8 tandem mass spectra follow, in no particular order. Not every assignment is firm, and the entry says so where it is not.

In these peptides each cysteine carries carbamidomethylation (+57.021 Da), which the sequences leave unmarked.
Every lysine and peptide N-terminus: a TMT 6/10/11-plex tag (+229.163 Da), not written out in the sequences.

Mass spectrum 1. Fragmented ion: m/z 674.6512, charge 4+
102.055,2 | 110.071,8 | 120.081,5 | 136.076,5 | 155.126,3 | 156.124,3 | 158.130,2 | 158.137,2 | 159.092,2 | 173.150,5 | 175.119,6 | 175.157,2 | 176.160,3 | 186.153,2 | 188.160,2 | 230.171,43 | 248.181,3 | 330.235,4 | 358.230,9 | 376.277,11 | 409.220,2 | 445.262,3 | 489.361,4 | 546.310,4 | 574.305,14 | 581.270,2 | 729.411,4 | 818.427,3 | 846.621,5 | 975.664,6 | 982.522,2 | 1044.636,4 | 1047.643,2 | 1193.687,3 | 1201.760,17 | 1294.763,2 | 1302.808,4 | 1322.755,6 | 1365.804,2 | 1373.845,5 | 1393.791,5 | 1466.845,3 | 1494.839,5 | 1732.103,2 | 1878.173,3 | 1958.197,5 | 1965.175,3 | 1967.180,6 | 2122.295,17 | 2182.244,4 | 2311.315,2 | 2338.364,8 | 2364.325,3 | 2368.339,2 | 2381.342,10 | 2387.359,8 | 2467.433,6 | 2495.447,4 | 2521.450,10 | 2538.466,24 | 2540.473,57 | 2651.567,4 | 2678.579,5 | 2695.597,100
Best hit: QSEPFFKATPEEKLK, high, 99%
Mods: only the fixed ones; Error: -0.4 ppm; Protein's organism: Homo sapiens; Measured neutral mass: 2694.576 Da
Assigned peaks:
- y1+, 376.277
- y2+, 489.361
- y3+, 846.621
- y4+, 975.664
- y6+, 1201.760
- y7+, 1302.808
- y8+, 1373.845
- y10+, 1878.173
- y12+, 2122.295
- y14+, 2338.364
- b1+, 358.230
- b2+, 445.262
- b3+, 574.305
- b5+, 818.427
- b7+, 1322.755
- b8+, 1393.791
- b9+, 1494.839
- a1+, 330.235
- a3+, 546.310
- a7+, 1294.763
- a8+, 1365.804
- a9+, 1466.845
- p+, 2695.597
- imm. E, 102.055
- imm. F, 120.081
- cleaved tag, 230.171

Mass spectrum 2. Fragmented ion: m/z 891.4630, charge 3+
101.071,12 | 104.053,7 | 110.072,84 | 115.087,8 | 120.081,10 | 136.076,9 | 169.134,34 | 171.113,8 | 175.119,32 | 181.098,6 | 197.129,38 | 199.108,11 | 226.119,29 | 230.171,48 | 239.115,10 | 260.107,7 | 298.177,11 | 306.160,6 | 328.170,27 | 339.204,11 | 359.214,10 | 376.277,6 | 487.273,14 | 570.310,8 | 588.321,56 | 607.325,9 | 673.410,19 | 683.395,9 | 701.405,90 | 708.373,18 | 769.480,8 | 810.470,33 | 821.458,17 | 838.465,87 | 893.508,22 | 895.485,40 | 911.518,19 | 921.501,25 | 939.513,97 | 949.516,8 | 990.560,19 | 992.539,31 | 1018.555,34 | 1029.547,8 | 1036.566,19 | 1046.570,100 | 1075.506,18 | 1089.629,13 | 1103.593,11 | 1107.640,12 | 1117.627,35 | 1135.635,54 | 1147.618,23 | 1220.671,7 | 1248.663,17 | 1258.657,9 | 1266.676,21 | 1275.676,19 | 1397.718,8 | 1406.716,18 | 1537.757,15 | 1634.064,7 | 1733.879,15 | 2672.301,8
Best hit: EQTLHTPVMMQTPQLTSTIMR, high, 99%
Mods: only the fixed ones; Error: -1.0 ppm; Protein's organism: Homo sapiens; Measured neutral mass: 2671.367 Da
Assigned peaks:
- y1+, 175.119
- y2+, 306.160
- y5+, 607.325
- y6+, 708.373
- y7+, 821.458
- y8+, 949.516
- y9+, 1046.570
- y10+, 1147.618
- y11+, 1275.676
- y12+, 1406.716
- y13+, 1537.757
- y15+, 1733.879
- b1+, 359.214
- b2+, 487.273
- b3+, 588.321
- b4+, 701.405
- b5+, 838.465
- b6+, 939.513
- b7+, 1036.566
- b8+, 1135.635
- b9+, 1266.676
- b10+, 1397.718
- y9-NH3+, 1029.547
- y11-NH3+, 1258.657
- b3-H2O+, 570.310
- b4-H2O+, 683.395
- b6-H2O+, 921.501
- b7-H2O+, 1018.555
- b8-H2O+, 1117.627
- b9-H2O+, 1248.663
- a4+, 673.410
- a5+, 810.470
- a6+, 911.518
- a8+, 1107.640
- int(PV-CO), 169.134
- int(TP-CO), 171.113
- int(TP-H2O), 181.098
- int(PV), 197.129
- int(TP), 199.108
- int(PQ), 226.119
- int(HT), 239.115
- int(MQ), 260.107
- int(TPV), 298.177
- int(PVM), 328.170
- int(PQL), 339.204
- imm. Q, 101.071
- imm. M, 104.053
- imm. H, 110.072
- cleaved tag, 230.171

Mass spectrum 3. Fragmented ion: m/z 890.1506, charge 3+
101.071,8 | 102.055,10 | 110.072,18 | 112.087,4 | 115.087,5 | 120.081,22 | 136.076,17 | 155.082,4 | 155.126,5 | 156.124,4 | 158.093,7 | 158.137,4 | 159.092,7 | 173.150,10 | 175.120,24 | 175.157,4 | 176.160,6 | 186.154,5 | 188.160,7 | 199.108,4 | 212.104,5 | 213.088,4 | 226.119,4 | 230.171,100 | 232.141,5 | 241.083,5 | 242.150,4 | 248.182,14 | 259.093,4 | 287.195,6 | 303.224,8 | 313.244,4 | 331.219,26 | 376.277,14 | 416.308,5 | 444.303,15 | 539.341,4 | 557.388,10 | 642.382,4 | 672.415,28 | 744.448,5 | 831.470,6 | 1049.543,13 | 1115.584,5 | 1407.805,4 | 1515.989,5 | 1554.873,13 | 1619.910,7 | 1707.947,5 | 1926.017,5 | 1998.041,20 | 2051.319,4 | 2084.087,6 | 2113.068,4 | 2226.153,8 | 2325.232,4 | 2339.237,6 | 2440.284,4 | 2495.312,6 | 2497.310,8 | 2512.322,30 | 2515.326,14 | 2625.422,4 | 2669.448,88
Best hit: TILDANEEFKSMSGTIQLGR, high, 99%
Mods: only the fixed ones; Error: -0.3 ppm; Protein's organism: Homo sapiens; Measured neutral mass: 2667.430 Da
Assigned peaks:
- y1+, 175.120
- y2+, 232.141
- y8+, 831.470
- y10+, 1049.543
- y15+, 1926.017
- b1+, 331.219
- b2+, 444.303
- b3+, 557.388
- b4+, 672.415
- b8+, 1115.584
- b10+, 1619.910
- y1-NH3+, 158.093
- a1+, 303.224
- a2+, 416.308
- imm. Q, 101.071
- imm. E, 102.055
- imm. R-NH3, 112.087
- imm. F, 120.081
- cleaved tag, 230.171

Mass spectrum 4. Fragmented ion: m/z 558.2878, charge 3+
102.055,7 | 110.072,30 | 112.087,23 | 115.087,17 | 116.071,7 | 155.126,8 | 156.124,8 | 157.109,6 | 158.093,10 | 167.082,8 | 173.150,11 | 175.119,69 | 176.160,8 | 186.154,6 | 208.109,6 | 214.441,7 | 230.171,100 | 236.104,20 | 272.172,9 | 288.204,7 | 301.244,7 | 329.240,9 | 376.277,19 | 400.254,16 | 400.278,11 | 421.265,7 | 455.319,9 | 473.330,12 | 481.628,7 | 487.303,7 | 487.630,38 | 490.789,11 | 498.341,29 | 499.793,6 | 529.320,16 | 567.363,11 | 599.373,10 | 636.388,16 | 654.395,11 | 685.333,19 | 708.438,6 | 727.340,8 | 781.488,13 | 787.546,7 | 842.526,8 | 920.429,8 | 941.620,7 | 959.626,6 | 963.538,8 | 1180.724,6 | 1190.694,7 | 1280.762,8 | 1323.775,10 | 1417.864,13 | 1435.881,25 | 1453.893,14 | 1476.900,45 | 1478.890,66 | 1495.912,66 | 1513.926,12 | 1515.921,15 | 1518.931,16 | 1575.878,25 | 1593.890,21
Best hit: VAERRS[+79.9663]S[+79.9663]PLLR, high, 99%
Mods: phosphorylation on S6 and phosphorylation on S7; Error: -0.6 ppm; Measured neutral mass: 1671.842 Da
Assigned peaks:
- y1+, 175.119
- y2+, 288.204
- y4+, 498.341
- b1+, 329.240
- b2+, 400.278
- b3+, 529.320
- b5++, 421.265
- y1-H2O+, 157.109
- y1-NH3+, 158.093
- y5-H3PO4+, 567.363
- a1+, 301.244
- imm. E, 102.055
- imm. R-NH3, 112.087
- cleaved tag, 230.171

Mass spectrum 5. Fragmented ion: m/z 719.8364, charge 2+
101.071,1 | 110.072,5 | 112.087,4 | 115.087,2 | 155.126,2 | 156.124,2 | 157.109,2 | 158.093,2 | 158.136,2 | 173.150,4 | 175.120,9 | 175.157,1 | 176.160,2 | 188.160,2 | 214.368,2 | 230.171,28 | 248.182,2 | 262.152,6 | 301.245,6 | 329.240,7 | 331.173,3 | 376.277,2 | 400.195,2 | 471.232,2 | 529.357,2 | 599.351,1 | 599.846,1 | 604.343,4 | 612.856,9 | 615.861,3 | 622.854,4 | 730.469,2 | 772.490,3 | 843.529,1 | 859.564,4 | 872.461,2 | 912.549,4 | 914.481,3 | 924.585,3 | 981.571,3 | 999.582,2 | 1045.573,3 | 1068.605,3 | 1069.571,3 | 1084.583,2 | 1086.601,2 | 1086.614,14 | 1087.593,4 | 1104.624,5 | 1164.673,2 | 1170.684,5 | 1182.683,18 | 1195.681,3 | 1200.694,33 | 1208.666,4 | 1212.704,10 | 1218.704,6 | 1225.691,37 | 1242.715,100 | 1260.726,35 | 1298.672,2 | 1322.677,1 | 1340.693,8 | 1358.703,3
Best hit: VTVSRAS[+79.9663]S[+79.9663]SR, low, 55%; VTVSRAS[+79.9663]SS[+79.9663]R, very low, 35%
These differ only in where the modification sits.
Protein's organism: Homo sapiens; Measured neutral mass: 1437.658 Da
Assigned peaks, taking the likeliest candidate:
- y1+, 175.120
- y2+, 262.152
- b1+, 329.240
- b3+, 529.357
- b5+, 772.490
- b6+, 843.529
- y1-H2O+, 157.109
- y1-NH3+, 158.093
- y3-H3PO4+, 331.173
- b7-H3PO4+, 912.549
- a1+, 301.245
- imm. R-NH3, 112.087
- cleaved tag, 230.171

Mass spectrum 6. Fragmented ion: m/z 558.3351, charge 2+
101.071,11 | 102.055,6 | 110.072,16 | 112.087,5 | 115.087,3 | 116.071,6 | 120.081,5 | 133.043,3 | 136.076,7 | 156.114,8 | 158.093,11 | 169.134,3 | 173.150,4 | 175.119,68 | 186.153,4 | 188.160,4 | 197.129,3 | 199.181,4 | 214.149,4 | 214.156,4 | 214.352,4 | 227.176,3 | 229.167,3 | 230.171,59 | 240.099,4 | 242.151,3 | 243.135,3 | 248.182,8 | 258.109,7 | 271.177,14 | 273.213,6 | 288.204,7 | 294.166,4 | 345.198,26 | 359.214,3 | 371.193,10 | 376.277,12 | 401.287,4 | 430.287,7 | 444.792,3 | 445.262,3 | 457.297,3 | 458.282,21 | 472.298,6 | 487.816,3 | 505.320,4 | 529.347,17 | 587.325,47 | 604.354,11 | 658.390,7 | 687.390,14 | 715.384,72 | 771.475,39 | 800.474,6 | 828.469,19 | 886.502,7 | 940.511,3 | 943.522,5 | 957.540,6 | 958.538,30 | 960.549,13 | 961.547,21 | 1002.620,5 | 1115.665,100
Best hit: DIEQIIR, high, 98%
Mods: only the fixed ones; Error: +0.7 ppm; Protein's organism: Homo sapiens; Measured neutral mass: 1114.656 Da
Assigned peaks:
- y1+, 175.119
- y2+, 288.204
- y3+, 401.287
- y4+, 529.347
- y5+, 658.390
- y6+, 771.475
- b1+, 345.198
- b2+, 458.282
- b3+, 587.325
- b4+, 715.384
- b5+, 828.469
- y1-NH3+, 158.093
- y2-NH3+, 271.177
- a2+, 430.287
- a4+, 687.390
- a5+, 800.474
- p+, 1115.665
- int(II-CO), 199.181
- int(QI-CO), 214.156
- int(II), 227.176
- int(EQ-H2O), 240.099
- int(QI), 242.151
- int(IE), 243.135
- int(EQ), 258.109
- int(IEQ), 371.193
- imm. Q, 101.071
- imm. E, 102.055
- imm. R-NH3, 112.087
- cleaved tag, 230.171

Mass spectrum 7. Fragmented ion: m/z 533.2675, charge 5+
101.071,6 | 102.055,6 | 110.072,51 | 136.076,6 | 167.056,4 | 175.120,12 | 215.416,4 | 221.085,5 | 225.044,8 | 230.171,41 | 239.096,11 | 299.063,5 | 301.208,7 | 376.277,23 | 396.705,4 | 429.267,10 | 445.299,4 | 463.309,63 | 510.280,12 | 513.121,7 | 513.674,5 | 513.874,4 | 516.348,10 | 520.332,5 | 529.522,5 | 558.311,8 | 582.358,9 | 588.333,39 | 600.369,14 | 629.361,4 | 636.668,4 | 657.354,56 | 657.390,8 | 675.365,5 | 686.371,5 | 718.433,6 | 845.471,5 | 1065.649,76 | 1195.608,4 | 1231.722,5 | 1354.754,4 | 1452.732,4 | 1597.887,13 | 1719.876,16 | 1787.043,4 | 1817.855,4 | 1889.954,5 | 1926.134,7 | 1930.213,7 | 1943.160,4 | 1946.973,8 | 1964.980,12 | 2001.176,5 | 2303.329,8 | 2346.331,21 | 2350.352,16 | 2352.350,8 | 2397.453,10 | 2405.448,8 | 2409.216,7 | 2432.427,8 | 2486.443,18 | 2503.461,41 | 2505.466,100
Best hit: RSDSPENKYS[+79.9663]DSTGHSK, low, 50%; RSDS[+79.9663]PENKYSDSTGHSK, low, 40%
These differ only in where the modification sits.
Protein's organism: Homo sapiens; Measured neutral mass: 2661.301 Da
Assigned peaks, taking the likeliest candidate:
- y1+, 376.277
- y2+, 463.309
- y3+, 600.369
- y4+, 657.390
- y6+, 845.471
- b3+, 588.333
- b4+, 675.365
- b11+, 1817.855
- y2-H2O+, 445.299
- y3-H2O+, 582.358
- b4-H2O+, 657.354
- b8-H2O+, 1354.754
- b11-H3PO4+, 1719.876
- b14-H3PO4+, 1964.980
- p-H3PO4^5, 513.674
- imm. E, 102.055
- imm. H, 110.072
- imm. Y, 136.076
- cleaved tag, 230.171
- p-H3PO4^5 iso1, 513.874

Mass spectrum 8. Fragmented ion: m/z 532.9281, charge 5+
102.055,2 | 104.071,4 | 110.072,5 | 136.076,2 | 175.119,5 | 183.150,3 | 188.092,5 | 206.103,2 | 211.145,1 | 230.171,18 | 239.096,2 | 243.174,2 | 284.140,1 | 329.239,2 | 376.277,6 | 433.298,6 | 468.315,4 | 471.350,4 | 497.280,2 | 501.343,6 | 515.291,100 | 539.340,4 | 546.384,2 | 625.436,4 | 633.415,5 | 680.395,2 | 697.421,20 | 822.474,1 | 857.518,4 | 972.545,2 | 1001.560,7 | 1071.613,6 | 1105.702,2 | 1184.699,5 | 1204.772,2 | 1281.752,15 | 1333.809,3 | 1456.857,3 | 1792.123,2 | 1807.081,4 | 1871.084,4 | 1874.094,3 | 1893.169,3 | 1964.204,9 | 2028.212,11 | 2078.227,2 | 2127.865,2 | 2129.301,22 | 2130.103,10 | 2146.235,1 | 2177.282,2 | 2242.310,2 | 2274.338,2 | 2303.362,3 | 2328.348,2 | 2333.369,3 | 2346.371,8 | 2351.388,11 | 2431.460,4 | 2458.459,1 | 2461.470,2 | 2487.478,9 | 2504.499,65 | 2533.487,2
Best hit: VRPDATTKEVKDSLGK, high, 99%
Mods: only the fixed ones; Error: -0.1 ppm; Protein's organism: Homo sapiens; Measured neutral mass: 2659.604 Da
Assigned peaks:
- y1+, 376.277
- y2+, 433.298
- y3+, 546.384
- y4+, 633.415
- y6+, 1105.702
- y7+, 1204.772
- y8+, 1333.809
- y10+, 1792.123
- y11+, 1893.169
- y12+, 1964.204
- b1+, 329.239
- b2++, 243.174
- b4+, 697.421
- b9+, 1456.857
- b12+, 2028.212
- b2-NH3+, 468.315
- b4-NH3+, 680.395
- imm. E, 102.055
- cleaved tag, 230.171

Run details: The biological source of the sample is Homo sapiens. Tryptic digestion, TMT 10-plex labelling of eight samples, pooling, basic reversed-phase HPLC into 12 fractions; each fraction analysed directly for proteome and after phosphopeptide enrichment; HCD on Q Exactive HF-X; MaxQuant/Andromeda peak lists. The digesting enzyme was trypsin. MS/MS acquired on Q Exactive HF-X. Fragment peaks have been charge-reduced to 1+ wherever their charge could be determined.